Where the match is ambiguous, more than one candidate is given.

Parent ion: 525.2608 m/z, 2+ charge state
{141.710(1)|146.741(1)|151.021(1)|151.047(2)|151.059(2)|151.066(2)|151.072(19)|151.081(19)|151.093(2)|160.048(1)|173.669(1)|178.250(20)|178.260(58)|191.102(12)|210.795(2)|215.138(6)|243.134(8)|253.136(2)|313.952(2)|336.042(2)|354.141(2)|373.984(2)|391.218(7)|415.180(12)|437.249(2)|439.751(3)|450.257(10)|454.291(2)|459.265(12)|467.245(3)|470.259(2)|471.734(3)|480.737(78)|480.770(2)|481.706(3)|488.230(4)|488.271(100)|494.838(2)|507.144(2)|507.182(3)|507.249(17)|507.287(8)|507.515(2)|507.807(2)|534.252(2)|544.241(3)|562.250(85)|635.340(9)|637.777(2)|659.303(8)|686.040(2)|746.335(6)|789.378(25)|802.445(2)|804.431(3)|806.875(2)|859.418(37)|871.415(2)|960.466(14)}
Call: IEGDFPSLTA
P(correct): 99%
Chemical formula: C47H72N10O17
Calculated mass: 1048.5077 Da
Precursor mass error: -0.6 ppm
Bonds covered: 7 of 9
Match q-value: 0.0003
Source protein: Interphotoreceptor matrix proteoglycan 2 (IMPG2, Q9BZV3)
Residues the ladder does not order: I1-E2, G3-D4
Ion assignments:
m/z 191.102: y2
m/z 215.138: a2
m/z 243.134: b2
m/z 391.218: y4
m/z 415.180: b4
m/z 470.259: y5-H2O
m/z 488.271: y5
m/z 534.252: a5
m/z 544.241: b5-H2O
m/z 562.250: b5
m/z 635.340: y6
m/z 659.303: b6
m/z 746.335: b7
m/z 789.378: y8-H2O
m/z 859.418: b8
m/z 960.466: b9

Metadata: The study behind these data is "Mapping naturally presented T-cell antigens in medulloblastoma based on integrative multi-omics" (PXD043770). Sample source (organism): Homo sapiens. Sample conditions: material: brain tumor tissue; clinical group: medulloblastoma; extract: HLA class I immunoprecipitation (W6/32). No protease digestion was performed before the peptides were measured. The peptide ions were fragmented by CID; the mass spectrometer was Orbitrap Fusion Lumos.